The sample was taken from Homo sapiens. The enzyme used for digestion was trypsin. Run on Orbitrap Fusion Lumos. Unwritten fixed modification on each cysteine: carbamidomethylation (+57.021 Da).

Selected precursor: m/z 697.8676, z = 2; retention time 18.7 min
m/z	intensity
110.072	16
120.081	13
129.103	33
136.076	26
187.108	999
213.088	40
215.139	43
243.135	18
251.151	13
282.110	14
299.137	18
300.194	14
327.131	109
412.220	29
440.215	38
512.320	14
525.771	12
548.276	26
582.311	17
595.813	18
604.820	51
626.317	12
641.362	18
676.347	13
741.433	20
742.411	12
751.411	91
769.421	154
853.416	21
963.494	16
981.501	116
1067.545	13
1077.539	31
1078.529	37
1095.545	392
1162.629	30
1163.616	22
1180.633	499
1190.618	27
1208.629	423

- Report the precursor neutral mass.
  Computed: 1393.721 Da. Method: (m/z − 1.00728) × 2.

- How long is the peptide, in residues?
  Peptide length = 12 residues.

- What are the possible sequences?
  EILREQPDNIPA
Certainty: 99%

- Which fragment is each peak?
  187.108 y2
213.088 int(PD)
215.139 a2
243.135 b2
300.194 y3
327.131 int(PDN)
440.215 int(PDNI)
512.320 b4
548.276 b9^2
595.813 b10-18^2
604.820 b10^2
626.317 y6
641.362 b5
751.411 b6-18
769.421 b6
963.494 b8-18
981.501 b8
1067.545 a9
1077.539 b9-18
1095.545 b9
1180.633 a10
1190.618 b10-18
1208.629 b10

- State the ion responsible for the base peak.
  The annotation at m/z 187.108 is y2, which stands for the last 2 residues (PA), charge 1+.

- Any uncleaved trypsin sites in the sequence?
  The count is 1, after R4.

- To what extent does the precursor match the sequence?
  Compared with the calculated m/z (697.8673), the error amounts to +0.4 ppm.